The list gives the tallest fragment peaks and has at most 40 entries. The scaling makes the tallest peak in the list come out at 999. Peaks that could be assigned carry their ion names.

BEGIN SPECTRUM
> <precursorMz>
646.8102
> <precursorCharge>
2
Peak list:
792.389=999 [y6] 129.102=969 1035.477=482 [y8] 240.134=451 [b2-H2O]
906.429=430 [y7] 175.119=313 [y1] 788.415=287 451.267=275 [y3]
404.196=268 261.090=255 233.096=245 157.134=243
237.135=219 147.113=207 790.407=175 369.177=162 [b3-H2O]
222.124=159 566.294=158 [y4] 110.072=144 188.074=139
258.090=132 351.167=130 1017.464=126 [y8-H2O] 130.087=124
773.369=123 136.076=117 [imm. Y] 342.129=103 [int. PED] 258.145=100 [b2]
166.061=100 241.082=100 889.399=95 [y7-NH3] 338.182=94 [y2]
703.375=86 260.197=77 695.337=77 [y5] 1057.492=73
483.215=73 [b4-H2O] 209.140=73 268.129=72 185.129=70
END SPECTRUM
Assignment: EKENPEDIYR
Reliability: almost certain, 99%
Alternatives: nothing close
PTMs: none
Molecular formula: C55H85N15O21
Matched intensity: 48%
Protein: MICOS complex subunit MIC10 (LOC118266924, A0A9R0D132)
Residues: 4-13
Species: Spodoptera frugiperda
Neutral mass: 1291.606 Da

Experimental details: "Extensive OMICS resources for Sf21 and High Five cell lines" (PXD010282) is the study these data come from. Species listed for the study: Spodoptera frugiperda and Trichoplusia ni. Sample details: strain: Sf21; material: cells; extract: tryptic peptides, high pH reversed-phase prefractionated; method: MaxQuant Andromeda peak list, HCD FTMS. Digestion was done with trypsin. Charge deconvolution was applied to those fragments whose charge was readable.